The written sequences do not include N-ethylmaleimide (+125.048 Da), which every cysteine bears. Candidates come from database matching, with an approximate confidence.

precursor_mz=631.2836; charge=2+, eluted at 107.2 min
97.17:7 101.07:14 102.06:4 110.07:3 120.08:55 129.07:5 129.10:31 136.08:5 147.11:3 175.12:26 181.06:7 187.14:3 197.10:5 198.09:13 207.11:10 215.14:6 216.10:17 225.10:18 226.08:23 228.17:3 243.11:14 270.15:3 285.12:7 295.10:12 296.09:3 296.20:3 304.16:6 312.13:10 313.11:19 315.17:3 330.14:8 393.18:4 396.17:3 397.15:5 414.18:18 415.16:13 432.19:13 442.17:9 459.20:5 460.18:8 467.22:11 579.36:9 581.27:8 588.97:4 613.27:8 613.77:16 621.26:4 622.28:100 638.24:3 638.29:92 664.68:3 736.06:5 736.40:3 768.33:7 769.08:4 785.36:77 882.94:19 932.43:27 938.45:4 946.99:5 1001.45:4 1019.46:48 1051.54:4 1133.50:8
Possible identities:
1. QNSFFGNYER (confidence 99%)
Modifications: none | Molecular formula: C56H76N16O18 | Calculated mass: 1260.5523 Da | Mass error: +0.2 ppm | Share of listed intensity explained: 67% | Precursor neutral mass: 1260.553 Da
Assigned peaks:
97.17 7 unknown
101.07 14 a1
102.06 4 imm E
110.07 3 unknown
120.08 55 imm F
129.07 5 unknown
129.10 31 unknown
136.08 5 imm Y
147.11 3 unknown
175.12 26 y1
181.06 7 unknown
187.14 3 unknown
197.10 5 unknown
198.09 13 unknown
207.11 10 unknown
215.14 6 unknown
216.10 17 unknown
225.10 18 b2-H2O
226.08 23 b2-NH3
228.17 3 unknown
243.11 14 b2
270.15 3 unknown
285.12 7 unknown
295.10 12 unknown
296.09 3 unknown
296.20 3 unknown
304.16 6 y2
312.13 10 b3-H2O
313.11 19 b3-NH3
315.17 3 unknown
330.14 8 b3
393.18 4 y6^2
396.17 3 unknown
397.15 5 unknown
414.18 18 unknown
415.16 13 unknown
432.19 13 unknown
442.17 9 unknown
459.20 5 b4-H2O
460.18 8 b4-NH3
467.22 11 y3
579.36 9 unknown
581.27 8 y4
588.97 4 unknown
613.27 8 unknown
613.77 16 unknown
621.26 4 y5-NH3
622.28 100 precursor-H2O^2
638.24 3 unknown
638.29 92 y5
664.68 3 unknown
736.06 5 unknown
736.40 3 unknown
768.33 7 y6-NH3
769.08 4 unknown
785.36 77 y6
882.94 19 unknown
932.43 27 y7
938.45 4 unknown
946.99 5 unknown
1001.45 4 y8-H2O
1019.46 48 y8
1051.54 4 unknown
1133.50 8 y9
Probably mixed in: TNVTLVKPTDNSAKLDEDYRLK/4 at m/z 630.84, with y1 147.11, b2 216.10, b3 315.17, y4 579.36, y7 938.45, y8 1051.54

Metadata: Source species: Drosophila melanogaster. Digestion was done with trypsin. Peptides were fragmented with HCD and the spectra were recorded on Q Exactive Plus.